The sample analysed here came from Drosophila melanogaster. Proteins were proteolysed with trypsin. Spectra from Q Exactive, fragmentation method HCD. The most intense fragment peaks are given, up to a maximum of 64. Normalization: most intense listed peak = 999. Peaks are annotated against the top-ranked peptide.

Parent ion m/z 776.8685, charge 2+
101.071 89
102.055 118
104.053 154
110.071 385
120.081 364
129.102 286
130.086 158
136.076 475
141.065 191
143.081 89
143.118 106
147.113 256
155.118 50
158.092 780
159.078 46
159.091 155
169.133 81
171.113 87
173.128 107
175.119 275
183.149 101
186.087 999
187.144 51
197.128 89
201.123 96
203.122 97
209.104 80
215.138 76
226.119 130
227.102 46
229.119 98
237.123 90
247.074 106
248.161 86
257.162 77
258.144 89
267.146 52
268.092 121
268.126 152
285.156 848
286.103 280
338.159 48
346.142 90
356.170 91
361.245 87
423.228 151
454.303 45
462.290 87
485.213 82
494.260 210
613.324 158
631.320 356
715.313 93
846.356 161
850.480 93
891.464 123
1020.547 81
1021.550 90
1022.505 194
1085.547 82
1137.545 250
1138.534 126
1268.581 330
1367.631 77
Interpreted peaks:
* 147.113 = y1
* 423.228 = y3
* 494.260 = y4
* 631.320 = y5
* 891.464 = y7
* 1022.505 = y8
* 1137.545 = y9
* 1268.581 = y10
* 1367.631 = y11
* 186.087 = b2
* 285.156 = b3
* 129.102 = y1-18
* 130.086 = y1-17
* 258.144 = y2-18
* 267.146 = b3-18
* 268.126 = b3-17
* 158.092 = a2
* 257.162 = a3
* 143.118 = AV-28 internal
* 171.113 = AV internal
* 209.104 = HA internal
* 247.074 = MD internal
* 346.142 = VMD internal
* 356.170 = FHA internal
* 485.213 = HAFE internal
* 102.055 = imm. E
* 104.053 = imm. M
* 110.071 = imm. H
* 120.081 = imm. F
Putative peptide: NAVMDMLFHAFEK
How sure: high, 99%
Mass error: +0.7 ppm; Matched intensity: 63%; From protein: General transcription factor IIF subunit 2 (TfIIFbeta, P41900); Protein positions: 198-210; Protein's organism: Drosophila melanogaster; Residues whose order the peaks leave open: N1-A2, L7-F8, F11-E12